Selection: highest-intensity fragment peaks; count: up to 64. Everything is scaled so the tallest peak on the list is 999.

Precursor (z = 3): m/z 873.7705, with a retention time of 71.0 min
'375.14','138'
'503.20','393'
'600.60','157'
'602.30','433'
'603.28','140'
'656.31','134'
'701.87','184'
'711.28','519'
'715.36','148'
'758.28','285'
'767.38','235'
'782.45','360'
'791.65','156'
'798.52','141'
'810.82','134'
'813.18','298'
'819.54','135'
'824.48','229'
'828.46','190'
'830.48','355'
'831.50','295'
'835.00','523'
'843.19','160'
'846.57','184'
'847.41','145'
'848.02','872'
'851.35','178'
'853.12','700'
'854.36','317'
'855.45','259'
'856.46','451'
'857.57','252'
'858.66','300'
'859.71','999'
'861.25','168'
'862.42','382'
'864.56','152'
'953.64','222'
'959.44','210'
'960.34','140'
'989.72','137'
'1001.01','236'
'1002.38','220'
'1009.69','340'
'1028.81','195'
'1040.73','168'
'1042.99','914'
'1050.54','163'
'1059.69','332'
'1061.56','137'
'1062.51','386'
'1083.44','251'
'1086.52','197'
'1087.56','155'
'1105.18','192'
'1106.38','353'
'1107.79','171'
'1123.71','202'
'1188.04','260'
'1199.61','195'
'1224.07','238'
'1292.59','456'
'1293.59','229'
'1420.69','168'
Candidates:
1. KK(carb)LETDISQIQGEM(ox)EDIVQEAR (55%)
2. K(carb)KLETDISQIQGEM(ox)EDIVQEAR (25%)
3. something unlisted (20%)
Marked peaks for the first candidate:
375.14,y3
503.20,y4
600.60,b10 2+
602.30,y5
603.28,y5 isotope
711.28,y12 2+
715.36,y6
758.28,b6
767.38,y13 2+
830.48,y7
959.44,y8
960.34,y8 isotope
1009.69,b17 2+
1086.52,b9
1087.56,b9 isotope
1106.38,y9
1188.04,b20 2+
1199.61,b10
1292.59,y11
1293.59,y11 isotope
1420.69,y12

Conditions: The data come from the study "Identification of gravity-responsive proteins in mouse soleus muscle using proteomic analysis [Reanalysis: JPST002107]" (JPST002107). In terms of species, the sample is from Mus musculus. Conditions of this sample: strain: C57BL/6J; material: soleus muscle; treatment: hindlimb unloading. Proteins were proteolysed with trypsin. Mass spectrometer used: LTQ Orbitrap Elite. Fragment m/z values are accurate only to about 0.5.